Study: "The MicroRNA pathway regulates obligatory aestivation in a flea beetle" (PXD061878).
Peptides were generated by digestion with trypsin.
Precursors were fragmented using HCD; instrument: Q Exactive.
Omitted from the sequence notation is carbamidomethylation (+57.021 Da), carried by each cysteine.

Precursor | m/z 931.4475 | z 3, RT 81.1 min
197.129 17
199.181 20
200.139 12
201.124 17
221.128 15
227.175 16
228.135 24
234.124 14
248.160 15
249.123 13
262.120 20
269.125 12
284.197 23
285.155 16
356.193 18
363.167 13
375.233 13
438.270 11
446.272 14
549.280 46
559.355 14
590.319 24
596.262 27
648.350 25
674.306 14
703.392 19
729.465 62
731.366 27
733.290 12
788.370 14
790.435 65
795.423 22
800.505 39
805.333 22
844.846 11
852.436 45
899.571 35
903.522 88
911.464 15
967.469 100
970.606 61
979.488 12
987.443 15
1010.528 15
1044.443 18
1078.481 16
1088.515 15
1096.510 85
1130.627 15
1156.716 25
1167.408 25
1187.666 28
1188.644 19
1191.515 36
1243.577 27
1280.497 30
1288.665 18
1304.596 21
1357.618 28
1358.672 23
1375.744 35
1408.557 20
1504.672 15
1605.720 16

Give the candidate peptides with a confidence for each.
{"AVLPVSSSSEMVTFNFEN[Deamidated]GFVCTLR": "firm"}

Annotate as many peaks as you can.
y8+ 967.469, y9+ 1096.510, y4+ 549.280, y7+ 852.436, y11+ 1357.618, y10+ 1243.577, y5+ 648.350, b3+ 284.197, y6+ 795.423, b13+ 1288.665, y13+ 1605.720, y9-H2O+ 1078.481, y12+ 1504.672, b11+ 1088.515, internal TFN 363.167

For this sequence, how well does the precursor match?
Calculation gives m/z 931.4472, hence an error of +0.3 ppm.

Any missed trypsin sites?
No.